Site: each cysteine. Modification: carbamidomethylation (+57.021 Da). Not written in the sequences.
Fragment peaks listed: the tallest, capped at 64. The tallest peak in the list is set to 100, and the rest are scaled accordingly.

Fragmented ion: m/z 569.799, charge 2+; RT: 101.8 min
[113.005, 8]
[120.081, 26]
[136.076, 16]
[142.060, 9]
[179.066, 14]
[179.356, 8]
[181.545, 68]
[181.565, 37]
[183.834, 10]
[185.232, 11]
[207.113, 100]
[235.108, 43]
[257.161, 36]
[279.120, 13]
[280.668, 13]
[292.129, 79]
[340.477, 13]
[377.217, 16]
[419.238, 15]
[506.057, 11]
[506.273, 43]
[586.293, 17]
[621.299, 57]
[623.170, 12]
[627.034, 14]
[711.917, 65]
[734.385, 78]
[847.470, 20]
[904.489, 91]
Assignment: SFGLLDSPFR [99%]
Mods: none | Intensity explained: 58% | Bond coverage: 6 of 9 | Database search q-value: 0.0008 | Source protein: Structural maintenance of chromosomes flexible hinge domain-containing protein 1 (Smchd1, Q6P5D8) | Species: Mus musculus | Measured neutral mass: 1137.583 Da | Residues the ladder does not order: S1-F2, P8-R10
Fragment annotation: y3 (419.238) | y4 (506.273) | y5 (621.299) | y6 (734.385) | y7 (847.470) | y8 (904.489) | b2 (235.108) | b3 (292.129) | a2 (207.113) | imm(F) (120.081)

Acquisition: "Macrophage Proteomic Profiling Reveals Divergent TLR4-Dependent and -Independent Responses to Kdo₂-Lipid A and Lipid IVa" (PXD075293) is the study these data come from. This one is from Mus musculus. The protein sample was treated with trypsin for digestion. Spectra from LTQ Orbitrap Elite, fragmentation method HCD.